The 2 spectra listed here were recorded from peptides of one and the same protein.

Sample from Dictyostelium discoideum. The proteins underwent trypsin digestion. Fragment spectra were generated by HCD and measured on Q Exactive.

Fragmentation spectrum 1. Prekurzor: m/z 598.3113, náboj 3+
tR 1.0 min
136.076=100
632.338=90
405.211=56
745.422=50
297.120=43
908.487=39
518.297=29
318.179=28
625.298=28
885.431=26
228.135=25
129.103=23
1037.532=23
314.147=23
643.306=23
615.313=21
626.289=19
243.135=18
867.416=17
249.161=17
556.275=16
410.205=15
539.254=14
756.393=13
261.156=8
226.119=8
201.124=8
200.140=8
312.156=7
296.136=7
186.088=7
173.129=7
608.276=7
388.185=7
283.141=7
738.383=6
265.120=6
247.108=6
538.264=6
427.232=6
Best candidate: QGQLESLEYINLSGNK (99%)
Fragment matches:
261.156 y2+
318.179 y3+
405.211 y4+
518.297 y5+
632.338 y6+
745.422 y7+
908.487 y8+
1037.532 y9+
186.088 b2+
314.147 b3+
427.232 b4+
556.275 b5+
643.306 b6+
756.393 b7+
885.431 b8+
129.103 y1-H2O+
388.185 y4-NH3+
615.313 y6-NH3+
296.136 b3-H2O+
297.120 b3-NH3+
410.205 b4-NH3+
538.264 b5-H2O+
539.254 b5-NH3+
625.298 b6-H2O+
738.383 b7-H2O+
867.416 b8-H2O+
173.129 int(SL-CO)
200.140 int(IN-CO)
201.124 int(SL)
228.135 int(IN)
243.135 int(LE)
136.076 Imm-Y

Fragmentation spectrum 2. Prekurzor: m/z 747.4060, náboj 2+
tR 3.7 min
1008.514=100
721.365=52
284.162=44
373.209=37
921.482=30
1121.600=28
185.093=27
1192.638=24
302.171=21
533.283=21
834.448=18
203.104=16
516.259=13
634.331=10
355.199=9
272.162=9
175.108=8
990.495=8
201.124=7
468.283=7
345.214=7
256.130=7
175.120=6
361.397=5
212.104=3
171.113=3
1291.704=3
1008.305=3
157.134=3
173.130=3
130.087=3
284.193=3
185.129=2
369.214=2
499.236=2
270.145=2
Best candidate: TTVAISSISTPNFR (99%)
Fragment matches:
175.120 y1+
533.283 y4+
634.331 y5+
721.365 y6+
834.448 y7+
921.482 y8+
1008.514 y9+
1121.600 y10+
1192.638 y11+
1291.704 y12+
203.104 b2+
302.171 b3+
373.209 b4+
516.259 y4-NH3+
990.495 y9-H2O+
185.093 b2-H2O+
284.162 b3-H2O+
355.199 b4-H2O+
468.283 b5-H2O+
175.108 a2+
345.214 a4+
157.134 int(AI-CO)
171.113 int(VA)
173.130 int(TV-CO)
185.129 int(AI)
201.124 int(TV)
212.104 int(PN)
272.162 int(TVA)

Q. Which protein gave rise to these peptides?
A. Leucine-rich repeat-containing protein (DDB_G0293920, Q54B43).

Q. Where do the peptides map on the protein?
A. QGQLESLEYINLSGNK (387-402), TTVAISSISTPNFR (684-697).

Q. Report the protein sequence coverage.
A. 3% (30 of 861 residues).